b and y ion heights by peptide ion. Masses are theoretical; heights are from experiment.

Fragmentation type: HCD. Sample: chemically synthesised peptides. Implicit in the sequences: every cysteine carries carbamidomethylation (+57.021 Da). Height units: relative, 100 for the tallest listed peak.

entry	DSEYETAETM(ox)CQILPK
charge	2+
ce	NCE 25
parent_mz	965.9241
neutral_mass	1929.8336
# m/z | height | Ion
244.166 | 100 | y(2)
1307.633 | 51 | y(11)
1135.549 | 46 | y(9)
357.250 | 41 | y(3)
1206.586 | 40 | y(10)
1006.506 | 35 | y(8)
332.109 | 24 | b(3)
1436.676 | 22 | y(12)
905.458 | 15 | y(7)
1574.599 | 15 | b(13)
624.215 | 14 | b(5)
1687.683 | 14 | b(14)
495.172 | 13 | b(4)
758.423 | 11 | y(6)
725.262 | 8 | b(6)
925.342 | 8 | b(8)
470.334 | 7 | y(4)
796.300 | 7 | b(7)
800.373 | 7 | y(13)++
147.113 | 5 | y(1)
203.066 | 4 | b(2)
1026.390 | 4 | b(9)
1461.514 | 4 | b(12)
1599.739 | 4 | y(13)
598.392 | 3 | y(5)
654.320 | 3 | y(11)++
1173.425 | 2 | b(10)
1333.456 | 1 | b(11)

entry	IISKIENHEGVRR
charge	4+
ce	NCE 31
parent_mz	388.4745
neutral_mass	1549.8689
# m/z | height | Ion
555.294 | 100 | y(9)++
498.752 | 40 | y(8)++
662.858 | 36 | y(11)++
442.241 | 29 | y(11)+++
434.231 | 17 | y(7)++
619.342 | 17 | y(10)++
175.119 | 13 | y(1)
413.230 | 13 | y(10)+++
407.559 | 8 | b(11)+++
479.936 | 8 | y(12)+++
377.209 | 6 | y(6)++
487.310 | 5 | y(4)
244.159 | 4 | y(4)++
227.175 | 3 | b(2)
610.835 | 3 | b(11)++
308.680 | 2 | y(5)++
370.532 | 1 | y(9)+++
616.353 | 1 | y(5)

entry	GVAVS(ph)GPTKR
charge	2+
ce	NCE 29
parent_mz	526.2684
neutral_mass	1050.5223
# m/z | height | Ion
228.134 | 100 | b(3)
558.336 | 70 | y(5)
725.334 | 65 | y(6)
157.097 | 62 | b(2)
448.223 | 53 | y(8)++
175.119 | 34 | y(1)
895.440 | 30 | y(8)
501.314 | 14 | y(4)
327.203 | 13 | b(4)
363.171 | 11 | y(6)++
412.705 | 8 | y(7)++
824.403 | 6 | y(7)
303.214 | 5 | y(2)
497.758 | 5 | y(9)++

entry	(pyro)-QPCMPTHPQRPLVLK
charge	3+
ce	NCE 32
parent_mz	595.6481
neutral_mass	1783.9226
# m/z | height | Ion
369.123 | 100 | b(3)
643.391 | 82 | y(11)++
950.615 | 30 | y(8)
544.340 | 17 | y(9)++
708.911 | 15 | y(12)++
147.113 | 11 | y(1)
475.811 | 11 | y(8)++
209.092 | 10 | b(2)
788.926 | 10 | y(13)++
260.197 | 7 | y(2)
594.864 | 7 | y(10)++
763.374 | 7 | b(13)++
713.840 | 5 | b(12)++
819.916 | 3 | b(14)++
500.163 | 2 | b(4)
569.402 | 2 | y(5)
835.323 | 2 | b(7)
1087.673 | 2 | y(9)
608.771 | 1 | b(10)++
725.503 | 1 | y(6)
853.562 | 1 | y(7)

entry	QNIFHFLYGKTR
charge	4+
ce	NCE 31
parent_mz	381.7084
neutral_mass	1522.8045
# m/z | height | Ion
461.283 | 100 | y(4)
624.346 | 73 | y(5)
341.191 | 71 | y(8)+++
511.283 | 58 | y(8)++
276.167 | 56 | y(2)
390.214 | 50 | y(9)+++
442.753 | 37 | y(7)++
737.430 | 30 | y(6)
312.677 | 29 | y(5)++
884.499 | 29 | y(7)
175.119 | 19 | y(1)
404.262 | 19 | y(3)
584.817 | 15 | y(9)++
369.219 | 14 | y(6)++
231.145 | 11 | y(4)++
427.908 | 4 | y(10)+++
202.634 | 3 | y(3)++
243.109 | 3 | b(2)
356.193 | 2 | b(3)
641.359 | 2 | y(10)++
1021.558 | 1 | y(8)

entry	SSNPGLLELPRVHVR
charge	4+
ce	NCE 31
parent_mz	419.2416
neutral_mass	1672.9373
# m/z | height | Ion
503.301 | 100 | y(8)++
559.843 | 83 | y(9)++
644.896 | 68 | y(11)++
438.780 | 50 | y(7)++
382.238 | 43 | y(6)++
616.385 | 31 | y(10)++
462.617 | 27 | y(12)+++
175.119 | 20 | y(1)
443.188 | 11 | b(5)
693.422 | 10 | y(12)++
175.071 | 9 | b(2)
289.114 | 6 | b(3)
556.273 | 6 | b(6)
430.266 | 4 | y(11)+++
510.315 | 4 | y(4)
274.187 | 3 | y(2)
386.167 | 3 | b(4)
411.246 | 3 | y(3)
373.565 | 2 | y(9)+++
255.161 | 1 | y(6)+++

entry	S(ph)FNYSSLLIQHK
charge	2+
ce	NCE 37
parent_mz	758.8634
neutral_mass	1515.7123
# m/z | height | Ion
284.172 | 100 | y(2)
925.547 | 75 | y(8)
525.314 | 57 | y(4)
412.230 | 51 | y(3)
1088.610 | 47 | y(9)
638.398 | 46 | y(5)
838.515 | 40 | y(7)
147.113 | 24 | y(1)
315.074 | 24 | b(2)
751.482 | 24 | y(6)
429.117 | 21 | b(3)
1202.653 | 11 | y(10)

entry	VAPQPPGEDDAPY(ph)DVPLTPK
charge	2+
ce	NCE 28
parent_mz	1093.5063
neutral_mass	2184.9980
# m/z | height | Ion
895.898 | 100 | y(16)++
1008.454 | 24 | y(18)++
555.350 | 16 | y(5)
244.166 | 12 | y(2)
1180.565 | 8 | y(10)
654.419 | 6 | y(6)
345.213 | 5 | y(3)
1109.528 | 5 | y(9)
1693.736 | 5 | y(15)
396.224 | 4 | b(4)
1790.788 | 4 | y(16)
1295.592 | 3 | y(11)
493.277 | 2 | b(5)
147.113 | 1 | y(1)
268.166 | 1 | b(3)
847.371 | 1 | y(15)++
1410.619 | 1 | y(12)
1596.683 | 1 | y(14)

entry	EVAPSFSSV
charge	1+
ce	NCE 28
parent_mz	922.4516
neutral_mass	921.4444
# m/z | height | Ion
623.304 | 100 | y(6)
694.341 | 29 | y(7)
631.309 | 6 | b(6)
439.219 | 5 | y(4)
718.341 | 5 | b(7)
300.155 | 4 | b(3)
229.118 | 3 | b(2)
484.240 | 3 | b(5)
205.118 | 2 | y(2)
292.150 | 2 | y(3)
526.251 | 2 | y(5)
805.373 | 2 | b(8)